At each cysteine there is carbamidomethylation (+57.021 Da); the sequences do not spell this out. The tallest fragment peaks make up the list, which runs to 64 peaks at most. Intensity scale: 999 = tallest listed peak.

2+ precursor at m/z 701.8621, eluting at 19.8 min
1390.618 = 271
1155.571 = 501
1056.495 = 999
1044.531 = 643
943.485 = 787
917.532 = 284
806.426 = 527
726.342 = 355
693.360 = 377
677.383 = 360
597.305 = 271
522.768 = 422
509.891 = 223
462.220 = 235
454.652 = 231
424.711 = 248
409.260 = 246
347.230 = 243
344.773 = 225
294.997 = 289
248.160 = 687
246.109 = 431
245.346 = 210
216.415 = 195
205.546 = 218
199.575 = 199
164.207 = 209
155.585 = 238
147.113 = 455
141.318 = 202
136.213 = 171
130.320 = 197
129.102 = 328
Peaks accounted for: y1 147.113 | y2 248.160 | y3 347.230 | y7 677.383 | y8 806.426 | y9 943.485 | y10 1044.531 | y10²⁺ 522.768 | b3 246.109 | b6 597.305 | b7 726.342 | b11 1056.495 | b12 1155.571 | y1-H2O 129.102
Shortlist:
#1 TGSITHETTGAVTK [almost certain]
Modified residues: none; Molecular formula: C58H99N17O23; Theoretical neutral mass: 1401.7100 Da; Mass error: -0.2 ppm; Share of listed intensity explained: 61%; Protein match: Endonuclease/exonuclease/phosphatase (Fjoh_0074, A5FNW0); Residues: 434-447; Observed mass: 1401.710 Da; Specificity: one end was not made by the enzyme; Order taken from the database: T1-S3, T8-A11

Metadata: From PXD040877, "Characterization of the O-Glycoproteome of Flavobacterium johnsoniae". Taxon: Flavobacterium johnsoniae UW101. Conditions of this sample: strain: UW101; extract: SDS-PAGE gel bands, trypsin digest. The digest was prepared with trypsin. Source instrument: Orbitrap Fusion Lumos.